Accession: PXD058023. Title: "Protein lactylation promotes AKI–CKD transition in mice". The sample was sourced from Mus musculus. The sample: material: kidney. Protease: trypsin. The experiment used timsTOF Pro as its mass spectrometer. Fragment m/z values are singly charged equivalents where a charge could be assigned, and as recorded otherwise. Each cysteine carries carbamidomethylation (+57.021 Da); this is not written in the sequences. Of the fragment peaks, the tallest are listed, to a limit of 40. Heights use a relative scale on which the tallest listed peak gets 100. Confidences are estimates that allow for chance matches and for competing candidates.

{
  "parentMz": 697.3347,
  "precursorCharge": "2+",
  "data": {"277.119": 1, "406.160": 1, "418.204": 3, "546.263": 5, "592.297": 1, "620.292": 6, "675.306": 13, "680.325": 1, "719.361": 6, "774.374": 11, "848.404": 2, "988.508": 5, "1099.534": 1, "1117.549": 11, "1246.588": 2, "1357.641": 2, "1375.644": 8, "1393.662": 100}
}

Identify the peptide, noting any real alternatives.
FEEK(hib)VEQGGER - probable

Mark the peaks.
| m/z | ion |
|---|---|
| 1393.662 | prec |
| 675.306 | y6 |
| 1117.549 | y9 |
| 774.374 | y7 |
| 719.361 | b5 |
| 620.292 | b4 |
| 988.508 | y8 |
| 546.263 | y5 |
| 418.204 | y4 |
| 848.404 | b6 |
| 1246.588 | y10 |
| 277.119 | b2 |
| 1099.534 | y9-H2O |
| 592.297 | a4 |
| 406.160 | b3 |

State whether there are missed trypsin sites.
None were missed.

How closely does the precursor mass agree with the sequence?
Expected m/z 697.3333; deviation +2.0 ppm.

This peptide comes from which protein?
Electrogenic sodium bicarbonate cotransporter 1 (Slc4a4, O88343), residues 134 to 144.

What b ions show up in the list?
b2, b3, b4, b5 and b6.